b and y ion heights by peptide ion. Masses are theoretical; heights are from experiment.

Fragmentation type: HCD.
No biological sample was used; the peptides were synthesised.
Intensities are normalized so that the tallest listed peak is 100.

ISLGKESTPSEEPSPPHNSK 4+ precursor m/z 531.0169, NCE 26
<peaks>
147.113 = 2 y1
201.123 = 50 b2
234.145 = 4 y2
288.484 = 1 y8^3
340.180 = 87 y6^2
348.188 = 7 y3
371.229 = 1 b4
383.696 = 4 y7^2
408.727 = 9 b8^2
432.222 = 94 y8^2
435.874 = 100 y12^3
469.556 = 3 y13^3
485.247 = 9 y4
496.743 = 7 y9^2
500.769 = 4 b10^2
561.265 = 7 y10^2
565.290 = 3 b11^2
582.299 = 39 y5
584.280 = 5 y16^3
603.287 = 16 y17^3
604.781 = 19 y11^2
628.366 = 5 b6
629.812 = 8 b12^2
629.974 = 2 b18^3
640.981 = 42 y18^3
653.307 = 95 y12^2
658.985 = 2 b19^3
669.992 = 61 y19^3
679.352 = 85 y6
703.831 = 3 y13^2
715.398 = 8 b7
747.347 = 4 y14^2
766.384 = 15 y7
811.868 = 4 y15^2
816.446 = 41 b8
863.437 = 69 y8
904.427 = 6 y17^2
992.480 = 5 y9
1000.531 = 1 b10
1208.554 = 2 y11
1258.616 = 2 b12
</peaks>

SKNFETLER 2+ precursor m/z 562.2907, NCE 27
<peaks>
175.119 = 9 y1
216.134 = 64 b2
304.162 = 4 y2
330.177 = 17 b3
417.246 = 4 y3
477.246 = 6 b4
518.293 = 20 y4
518.775 = 18 y8^2
606.288 = 4 b5
647.336 = 25 y5
707.336 = 1 b6
794.404 = 38 y6
908.447 = 100 y7
949.463 = 2 b8
</peaks>

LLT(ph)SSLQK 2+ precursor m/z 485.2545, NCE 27
<peaks>
147.113 = 31 y1
227.175 = 88 b2
275.171 = 15 y2
388.255 = 10 y3
408.189 = 17 b3
428.712 = 39 y7^2
475.287 = 24 y4
562.320 = 60 y5
582.253 = 3 b5
743.333 = 100 y6
823.396 = 2 b7
856.418 = 48 y7
</peaks>

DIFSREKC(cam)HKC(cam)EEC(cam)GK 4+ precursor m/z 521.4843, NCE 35
<peaks>
147.113 = 6 y1
204.134 = 3 y2
229.118 = 6 b2
364.165 = 4 y3
455.691 = 5 y7^2
493.208 = 2 y4
524.221 = 3 y8^2
540.906 = 1 y12^3
569.917 = 13 y13^3
587.277 = 1 b9^2
604.236 = 2 y9^2
618.940 = 100 y14^3
622.250 = 3 y5
656.634 = 2 y15^3
668.284 = 3 y10^2
782.281 = 5 y6
910.376 = 1 y7
</peaks>